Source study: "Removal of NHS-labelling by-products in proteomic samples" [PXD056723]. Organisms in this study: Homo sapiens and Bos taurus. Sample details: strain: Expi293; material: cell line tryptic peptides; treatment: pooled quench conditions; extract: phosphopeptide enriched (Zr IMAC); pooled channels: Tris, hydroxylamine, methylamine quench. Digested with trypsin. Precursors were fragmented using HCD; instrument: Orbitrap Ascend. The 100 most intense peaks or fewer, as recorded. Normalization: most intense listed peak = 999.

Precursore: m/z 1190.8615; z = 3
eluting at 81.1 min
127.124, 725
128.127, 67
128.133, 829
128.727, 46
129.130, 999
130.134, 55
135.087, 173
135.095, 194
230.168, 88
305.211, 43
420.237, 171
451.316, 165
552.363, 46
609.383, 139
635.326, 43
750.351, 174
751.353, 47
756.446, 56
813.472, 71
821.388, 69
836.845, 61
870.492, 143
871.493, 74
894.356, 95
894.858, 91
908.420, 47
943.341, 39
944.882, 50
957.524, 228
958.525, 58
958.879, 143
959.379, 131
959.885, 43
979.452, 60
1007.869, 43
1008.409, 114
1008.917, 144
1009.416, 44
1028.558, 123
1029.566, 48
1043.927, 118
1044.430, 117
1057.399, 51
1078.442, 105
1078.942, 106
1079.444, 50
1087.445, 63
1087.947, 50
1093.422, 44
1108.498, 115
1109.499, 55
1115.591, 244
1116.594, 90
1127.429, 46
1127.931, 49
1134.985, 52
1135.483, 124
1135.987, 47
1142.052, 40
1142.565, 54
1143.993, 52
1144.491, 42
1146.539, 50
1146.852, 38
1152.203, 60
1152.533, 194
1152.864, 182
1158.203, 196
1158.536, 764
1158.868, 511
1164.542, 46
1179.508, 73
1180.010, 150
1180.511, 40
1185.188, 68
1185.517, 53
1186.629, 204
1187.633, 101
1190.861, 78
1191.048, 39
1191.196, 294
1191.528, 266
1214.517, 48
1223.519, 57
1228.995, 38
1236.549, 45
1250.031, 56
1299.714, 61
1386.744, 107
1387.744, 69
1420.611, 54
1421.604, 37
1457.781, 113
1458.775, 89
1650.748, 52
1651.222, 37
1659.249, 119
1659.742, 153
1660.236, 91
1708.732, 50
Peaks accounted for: 451.316 = y1 | 552.363 = y2 | 609.383 = y3 | 756.446 = y4 | 813.472 = y5 | 870.492 = y6 | 957.524 = y7 | 1028.558 = y8 | 1115.591 = y9 | 1186.629 = y10 | 1299.714 = y11 | 1386.744 = y12 | 1457.781 = y13 | 420.237 = b1 | 635.326 = b3 | 750.351 = b4 | 821.388 = b5 | 908.420 = b6 | 979.452 = b7 | 1108.498 = b8 | 1236.549 = b9 | 943.341 = b14^2 | 1007.869 = b15^2 | 1057.399 = b16^2 | 1223.519 = y21-NH3^2 | 1420.611 = b11-H3PO4 | 836.845 = b13-H3PO4^2 | 894.356 = b14-H3PO4^2 | 958.879 = b15-H3PO4^2 | 1008.409 = b16-H3PO4^2 | 1043.927 = b17-H3PO4^2 | 1087.445 = b18-H3PO4^2 | 1127.429 = b18-H2O^2 | 1143.993 = b19-H3PO4^2 | 1179.508 = b20-H3PO4^2 | 1158.203 = precursor-H3PO4^3 | 1185.188 = precursor-NH3^3 | 1190.861 = precursor^3 | 305.211 = tag ion | 127.124 = tag reporter | 128.127 = tag reporter | 128.133 = tag reporter | 129.130 = tag reporter | 130.134 = tag reporter | 751.353 = b4 13C | 871.493 = y6 13C | 894.858 = b14-H3PO4^2 13C | 958.525 = y7 13C | 959.379 = b15-H3PO4^2 13C | 959.885 = b15-H3PO4^2 13C2 | 1008.917 = b16-H3PO4^2 13C | 1009.416 = b16-H3PO4^2 13C2 | 1029.566 = y8 13C | 1044.430 = b17-H3PO4^2 13C | 1087.947 = b18-H3PO4^2 13C | 1109.499 = b8 13C | 1116.594 = y9 13C | 1127.931 = b18-H2O^2 13C | 1144.491 = b19-H3PO4^2 13C | 1158.536 = precursor-H3PO4^3 13C | 1158.868 = precursor-H3PO4^3 13C2 | 1180.010 = b20-H3PO4^2 13C | 1180.511 = b20-H3PO4^2 13C2 | 1185.517 = precursor-NH3^3 13C | 1187.633 = y10 13C | 1191.196 = precursor^3 13C | 1191.528 = precursor^3 13C2 | 1387.744 = y12 13C | 1421.604 = b11-H3PO4 13C | 1458.775 = y13 13C
Sequences that fit: {"[+304.2071]-DSQDASAEQS[+79.9663]DHDDEVASLASASGGFGTK[+304.2071]": 0.99}
Calculated mass: 3569.5928 Da
Precursor mass error: -8.4 ppm
Explained intensity: 80%
Bonds covered: 23 of 28
Protein match: Enhancer of mRNA-decapping protein 4 (EDC4, Q6P2E9)
Species: Homo sapiens
Order not fixed by the main ion series: S2-Q3, S10-D14